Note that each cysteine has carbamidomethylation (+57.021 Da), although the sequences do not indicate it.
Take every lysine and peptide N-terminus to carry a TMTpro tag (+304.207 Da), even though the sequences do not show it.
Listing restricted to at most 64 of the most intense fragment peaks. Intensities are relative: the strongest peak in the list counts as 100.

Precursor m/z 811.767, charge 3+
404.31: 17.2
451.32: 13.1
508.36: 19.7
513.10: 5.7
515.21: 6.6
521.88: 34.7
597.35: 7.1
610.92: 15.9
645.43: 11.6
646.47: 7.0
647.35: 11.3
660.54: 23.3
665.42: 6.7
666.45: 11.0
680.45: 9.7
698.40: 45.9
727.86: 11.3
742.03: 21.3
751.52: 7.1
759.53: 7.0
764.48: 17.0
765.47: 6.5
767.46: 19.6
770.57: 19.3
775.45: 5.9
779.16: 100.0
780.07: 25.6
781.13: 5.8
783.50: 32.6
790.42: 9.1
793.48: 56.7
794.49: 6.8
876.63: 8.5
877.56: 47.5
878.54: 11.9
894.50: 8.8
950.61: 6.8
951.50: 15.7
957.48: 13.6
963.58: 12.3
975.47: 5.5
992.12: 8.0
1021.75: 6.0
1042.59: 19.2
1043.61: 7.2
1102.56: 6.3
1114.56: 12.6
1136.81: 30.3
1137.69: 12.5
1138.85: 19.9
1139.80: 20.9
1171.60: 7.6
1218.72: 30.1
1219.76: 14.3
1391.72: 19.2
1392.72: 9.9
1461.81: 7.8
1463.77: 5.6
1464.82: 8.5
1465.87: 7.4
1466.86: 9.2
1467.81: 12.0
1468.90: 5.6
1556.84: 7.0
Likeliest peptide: SVSSVLPGCAEPWNHGK (98%)
Elemental formula: C95[13C]14H171N25[15N]4O31S | Explained intensity: 37% | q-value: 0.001 | Protein: Immunoglobulin heavy constant alpha 1 (IGHA1, P01876) | Organism: Homo sapiens | Peptide ends: one end was not made by the enzyme | Order taken from the database: V2-S4, P7-A10, P12-W13
Peak labels: 451.32 [y1], 508.36 [y2], 521.88 [y6^2], 645.43 [y3], 647.35 [b4-H2O], 665.42 [b4], 759.53 [y4], 764.48 [b5], 765.47 [b5+i], 779.16 [y11^2], 877.56 [b6], 878.54 [b6+i], 992.12 [b16^2], 1021.75 [y16^2], 1042.59 [y6], 1043.61 [y6+i], 1171.60 [y7], 1391.72 [b11], 1392.72 [b11+i], 1556.84 [y11]

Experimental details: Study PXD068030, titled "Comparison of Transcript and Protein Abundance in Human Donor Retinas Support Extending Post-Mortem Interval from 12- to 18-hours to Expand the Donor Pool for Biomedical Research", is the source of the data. The specimen is from Homo sapiens. Sample conditions: material: retina (macular punch inferior to fovea); mixed in multiplex: post-mortem interval 12 h and 18 h, 7 donors; fraction: high pH fraction 30% acetonitrile. The digestion used trypsin. The instrument was Orbitrap Eclipse, and the fragmentation method was CID. Fragments were measured at unit resolution, so match them within 0.5 m/z.